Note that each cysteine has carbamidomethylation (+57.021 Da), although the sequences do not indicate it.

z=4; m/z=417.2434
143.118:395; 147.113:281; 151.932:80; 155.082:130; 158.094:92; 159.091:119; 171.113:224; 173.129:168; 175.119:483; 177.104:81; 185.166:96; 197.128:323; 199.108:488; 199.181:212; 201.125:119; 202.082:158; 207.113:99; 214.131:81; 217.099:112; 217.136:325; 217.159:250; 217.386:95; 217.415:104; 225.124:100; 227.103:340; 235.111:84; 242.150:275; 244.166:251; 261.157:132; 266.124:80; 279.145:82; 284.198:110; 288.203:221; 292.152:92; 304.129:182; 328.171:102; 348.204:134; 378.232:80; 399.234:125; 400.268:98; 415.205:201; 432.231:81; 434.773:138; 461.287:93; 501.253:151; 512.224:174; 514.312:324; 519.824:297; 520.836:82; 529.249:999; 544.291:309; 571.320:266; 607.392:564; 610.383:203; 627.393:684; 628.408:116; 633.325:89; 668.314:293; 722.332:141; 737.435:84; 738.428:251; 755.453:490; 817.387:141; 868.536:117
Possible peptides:
1. GRNSNVGLIQLNRPK, 99%
Molecular formula: C70H124N26O21
Error: +0.6 ppm
Bonds covered: 12 of 14
Matched peaks:
y1 147.113
b2 214.131
y2 244.166
internal GLI 284.198
b3 328.171
y6++ 378.232
y3 400.268
b4 415.205
y7++ 434.773
a5 501.253
b5-NH3 512.224
y4 514.312
y9++ 519.824
b5 529.249
y5 627.393
b7-NH3 668.314
y6-NH3 738.428
y6 755.453
y7 868.536

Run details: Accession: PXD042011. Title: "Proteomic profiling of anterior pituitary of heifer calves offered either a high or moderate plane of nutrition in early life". This sample is of Bos taurus origin. The sample: material: anterior pituitary; time: 21 weeks of age. Digestion protease: trypsin. Instrument: Q Exactive HF, HCD.